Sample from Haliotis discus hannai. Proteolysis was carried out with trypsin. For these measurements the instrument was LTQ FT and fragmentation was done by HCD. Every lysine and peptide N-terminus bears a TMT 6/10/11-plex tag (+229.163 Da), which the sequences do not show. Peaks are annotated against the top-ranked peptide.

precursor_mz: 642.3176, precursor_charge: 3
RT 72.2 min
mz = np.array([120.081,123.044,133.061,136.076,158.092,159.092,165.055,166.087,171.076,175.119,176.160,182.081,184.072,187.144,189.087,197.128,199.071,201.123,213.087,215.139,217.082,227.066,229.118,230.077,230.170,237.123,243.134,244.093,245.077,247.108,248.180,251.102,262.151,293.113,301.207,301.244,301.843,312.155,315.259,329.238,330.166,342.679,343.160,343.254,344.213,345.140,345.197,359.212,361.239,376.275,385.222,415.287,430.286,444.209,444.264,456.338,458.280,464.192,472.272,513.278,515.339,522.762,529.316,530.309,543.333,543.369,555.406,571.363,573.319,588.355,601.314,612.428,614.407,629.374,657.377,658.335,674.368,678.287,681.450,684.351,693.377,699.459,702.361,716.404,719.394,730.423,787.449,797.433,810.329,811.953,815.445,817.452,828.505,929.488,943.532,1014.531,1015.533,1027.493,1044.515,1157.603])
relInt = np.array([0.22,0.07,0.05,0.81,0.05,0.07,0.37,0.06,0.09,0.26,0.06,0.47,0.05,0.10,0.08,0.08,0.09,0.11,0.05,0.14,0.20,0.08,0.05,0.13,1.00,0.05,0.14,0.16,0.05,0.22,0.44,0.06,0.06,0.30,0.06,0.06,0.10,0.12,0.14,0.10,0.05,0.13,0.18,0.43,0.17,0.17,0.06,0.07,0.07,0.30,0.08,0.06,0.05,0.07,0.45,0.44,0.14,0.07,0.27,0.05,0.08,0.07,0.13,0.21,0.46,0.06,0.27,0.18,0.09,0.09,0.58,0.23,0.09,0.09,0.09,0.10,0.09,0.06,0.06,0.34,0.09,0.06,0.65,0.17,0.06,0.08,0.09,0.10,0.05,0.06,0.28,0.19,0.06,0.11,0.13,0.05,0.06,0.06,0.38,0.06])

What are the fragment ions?
136.08 → imm Y
182.08 → y(1)
230.17 → whole tag
293.11 → y(2)-18
312.16 → DLT-18 internal
330.17 → DLT internal
343.16 → IND internal
344.21 → b(1)
345.14 → TDQ internal
444.21 → TIND internal
472.27 → b(2)
573.32 → a(3)
601.31 → b(3)
674.37 → a(4)
684.35 → b(4)-18
702.36 → b(4)
787.45 → a(5)
797.43 → b(5)-18
815.45 → b(5)
929.49 → b(6)
1027.49 → b(7)-17
1044.52 → b(7)
1157.60 → b(8)

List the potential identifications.
NQETINDLTDQLEY [very strong, 99%]

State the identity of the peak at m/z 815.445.
m/z 815.445 represents b(5), namely the first 5 residues (NQETI), charge 1+.

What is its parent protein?
Paramyosin (A0A286QYA2), residues 118 to 131.

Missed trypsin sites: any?
Zero missed sites.

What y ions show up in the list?
y1.